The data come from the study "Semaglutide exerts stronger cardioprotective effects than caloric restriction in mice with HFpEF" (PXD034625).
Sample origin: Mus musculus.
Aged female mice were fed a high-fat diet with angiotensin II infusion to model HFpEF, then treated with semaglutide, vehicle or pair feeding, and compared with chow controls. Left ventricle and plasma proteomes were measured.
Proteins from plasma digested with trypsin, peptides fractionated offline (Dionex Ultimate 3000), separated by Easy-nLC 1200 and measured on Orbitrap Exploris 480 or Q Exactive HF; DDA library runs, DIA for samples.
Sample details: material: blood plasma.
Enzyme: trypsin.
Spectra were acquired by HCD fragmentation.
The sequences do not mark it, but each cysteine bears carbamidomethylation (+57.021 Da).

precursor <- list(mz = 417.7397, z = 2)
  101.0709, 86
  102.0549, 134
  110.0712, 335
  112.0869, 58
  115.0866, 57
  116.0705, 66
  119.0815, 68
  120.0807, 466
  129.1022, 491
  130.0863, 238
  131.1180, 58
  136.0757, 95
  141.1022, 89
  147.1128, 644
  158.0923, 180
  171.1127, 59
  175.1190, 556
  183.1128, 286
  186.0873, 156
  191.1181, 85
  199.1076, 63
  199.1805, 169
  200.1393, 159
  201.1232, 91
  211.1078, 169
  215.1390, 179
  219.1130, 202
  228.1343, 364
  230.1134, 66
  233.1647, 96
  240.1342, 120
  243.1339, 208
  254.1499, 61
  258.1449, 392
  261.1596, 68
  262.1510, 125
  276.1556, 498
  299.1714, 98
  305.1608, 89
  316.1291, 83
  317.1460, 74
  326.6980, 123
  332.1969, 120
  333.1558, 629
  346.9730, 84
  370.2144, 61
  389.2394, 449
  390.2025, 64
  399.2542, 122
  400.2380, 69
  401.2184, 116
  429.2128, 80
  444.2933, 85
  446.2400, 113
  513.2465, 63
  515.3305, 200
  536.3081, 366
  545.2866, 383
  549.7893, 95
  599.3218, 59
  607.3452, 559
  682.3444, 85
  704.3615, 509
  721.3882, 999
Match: INAFIEK (uncertain) or LNAFLEK (uncertain)
Observed mass: 833.465 Da
Identified fragments (best match):
102.0549 Imm-E
120.0807 Imm-F
129.1022 y1-H2O
130.0863 y1-NH3
147.1128 y1
158.0923 int NA-CO
186.0873 int NA
191.1181 int AF-CO
200.1393 a2
211.1078 b2-NH3
215.1390 int IE-CO
219.1130 int AF
228.1343 b2
233.1647 int FI-CO
243.1339 int IE
258.1449 y2-H2O
261.1596 int FI
276.1556 y2
299.1714 b3
332.1969 int AFI
333.1558 int NAF
389.2394 y3
390.2025 int FIE
429.2128 b4-NH3
446.2400 b4
536.3081 y4
607.3452 y5
704.3615 y6-NH3
721.3882 y6